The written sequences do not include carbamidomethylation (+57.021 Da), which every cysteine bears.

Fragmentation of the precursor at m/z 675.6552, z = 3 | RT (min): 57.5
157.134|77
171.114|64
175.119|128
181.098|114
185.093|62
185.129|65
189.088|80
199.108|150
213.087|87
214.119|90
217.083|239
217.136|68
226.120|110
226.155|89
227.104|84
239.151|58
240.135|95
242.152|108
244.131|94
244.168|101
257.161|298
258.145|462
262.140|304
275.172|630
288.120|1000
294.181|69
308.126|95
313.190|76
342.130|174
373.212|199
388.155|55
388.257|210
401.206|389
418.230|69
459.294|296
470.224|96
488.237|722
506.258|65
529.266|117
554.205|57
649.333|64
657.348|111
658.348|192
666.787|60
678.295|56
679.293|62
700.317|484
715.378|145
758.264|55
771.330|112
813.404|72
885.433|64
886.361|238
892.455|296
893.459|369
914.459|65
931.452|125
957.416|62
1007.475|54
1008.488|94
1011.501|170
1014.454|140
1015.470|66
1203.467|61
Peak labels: 262.140 [y2+ +DK], 488.237 [y4+ +PE], 700.317 [y6+ +PD], 813.404 [y7+ +I], 914.459 [y8+ +T], 1011.501 [y9+ +P], 506.258 [y9++], 226.155 [b2+ +KP], 470.224 [b4+ +ED], 771.330 [b6+ +WD], 886.361 [b7+ +D], 1014.454 [b8+ +K], 244.131 [y2-H2O+], 227.104 [b4-NH3++], 342.130 [internal PED], 758.264 [internal PEDWDD]
Plausible peptides:
1) KPEDWDDKPTIPDPEDK | firm, 99%
Modified residues: none; Precursor error: +3.1 ppm; Intensity explained: 28%; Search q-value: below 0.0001; From protein: Calreticulin (crt, Q7Z1E6)

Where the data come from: Sample source (organism): Bombyx mori. The sample: material: whole animal; time: pupa, day 3 post-pupation; stage: pupa. Cleavage enzyme: trypsin. Spectra were acquired by HCD fragmentation; the instrument was Orbitrap Exploris 480.